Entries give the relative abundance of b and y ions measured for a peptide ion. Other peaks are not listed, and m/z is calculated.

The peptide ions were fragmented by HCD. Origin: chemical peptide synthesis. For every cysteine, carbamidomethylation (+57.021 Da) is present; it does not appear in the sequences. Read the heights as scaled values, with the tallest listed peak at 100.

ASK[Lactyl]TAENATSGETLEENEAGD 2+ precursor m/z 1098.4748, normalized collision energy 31
1. 134.045 -> I=30 "y1"
2. 159.076 -> I=3 "b2"
3. 191.066 -> I=69 "y2"
4. 262.103 -> I=36 "y3"
5. 359.193 -> I=35 "b3"
6. 391.146 -> I=5 "y4"
7. 460.240 -> I=81 "b4"
8. 505.189 -> I=43 "y5"
9. 517.243 -> I=2 "b10^2+"
10. 531.277 -> I=40 "b5"
11. 634.231 -> I=75 "y6"
12. 660.320 -> I=40 "b6"
13. 763.274 -> I=41 "y7"
14. 774.363 -> I=39 "b7"
15. 845.400 -> I=100 "b8"
16. 876.358 -> I=30 "y8"
17. 946.448 -> I=46 "b9"
18. 967.927 -> I=26 "b18^2+"
19. 977.406 -> I=22 "y9"
20. 1019.440 -> I=5 "y19^2+"
21. 1033.480 -> I=17 "b10"
22. 1090.501 -> I=39 "b11"
23. 1106.448 -> I=2 "y10"
24. 1163.470 -> I=9 "y11"
25. 1219.544 -> I=19 "b12"
26. 1250.502 -> I=30 "y12"
27. 1320.591 -> I=29 "b13"
28. 1422.587 -> I=4 "y14"
29. 1562.718 -> I=8 "b15"
30. 1665.672 -> I=2 "y16"

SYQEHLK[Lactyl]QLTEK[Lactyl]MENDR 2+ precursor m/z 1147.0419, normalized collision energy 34
1. 175.119 -> I=88 "y1"
2. 251.103 -> I=13 "b2"
3. 290.146 -> I=22 "y2"
4. 379.161 -> I=17 "b3"
5. 404.189 -> I=23 "y3"
6. 508.204 -> I=15 "b4"
7. 533.231 -> I=18 "y4"
8. 645.263 -> I=100 "b5"
9. 664.272 -> I=29 "y5"
10. 758.347 -> I=61 "b6"
11. 864.388 -> I=38 "y6"
12. 893.444 -> I=25 "y13^2+"
13. 957.965 -> I=16 "y14^2+"
14. 958.463 -> I=49 "b7"
15. 993.431 -> I=22 "y7"
16. 1086.521 -> I=33 "b8"
17. 1094.478 -> I=71 "y8"
18. 1199.605 -> I=14 "b9"
19. 1207.562 -> I=66 "y9"
20. 1335.621 -> I=80 "y10"
21. 1535.737 -> I=93 "y11"
22. 1629.812 -> I=9 "b12"
23. 1648.821 -> I=50 "y12"
24. 1785.880 -> I=18 "y13"

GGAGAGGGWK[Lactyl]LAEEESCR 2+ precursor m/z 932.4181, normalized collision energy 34
1. 175.119 -> I=100 "y1"
2. 186.087 -> I=34 "b3"
3. 243.109 -> I=45 "b4"
4. 314.146 -> I=32 "b5"
5. 485.210 -> I=18 "b8"
6. 1436.647 -> I=88 "y11"
7. 1493.669 -> I=89 "y12"
8. 1550.690 -> I=94 "y13"

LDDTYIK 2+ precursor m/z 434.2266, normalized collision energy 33
1. 147.113 -> I=59 "y1"
2. 229.118 -> I=27 "b2"
3. 260.197 -> I=77 "y2"
4. 344.145 -> I=4 "b3"
5. 423.260 -> I=20 "y3"
6. 445.193 -> I=3 "b4"
7. 524.308 -> I=34 "y4"
8. 608.256 -> I=5 "b5"
9. 639.335 -> I=44 "y5"
10. 754.362 -> I=100 "y6"

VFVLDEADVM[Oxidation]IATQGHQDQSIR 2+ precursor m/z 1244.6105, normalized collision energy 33
1. 175.119 -> I=52 "y1"
2. 247.144 -> I=100 "b2"
3. 346.213 -> I=37 "b3"
4. 375.235 -> I=10 "y3"
5. 459.297 -> I=7 "b4"
6. 503.294 -> I=57 "y4"
7. 574.324 -> I=15 "b5"
8. 618.321 -> I=15 "y5"
9. 746.379 -> I=25 "y6"
10. 883.438 -> I=17 "y7"
11. 889.430 -> I=22 "b8"
12. 940.460 -> I=49 "y8"
13. 957.952 -> I=10 "y17^2+"
14. 988.499 -> I=9 "b9"
15. 1068.518 -> I=28 "y9"
16. 1169.566 -> I=63 "y10"
17. 1240.603 -> I=74 "y11"
18. 1353.687 -> I=30 "y12"
19. 1500.722 -> I=17 "y13"
20. 1785.855 -> I=6 "y16"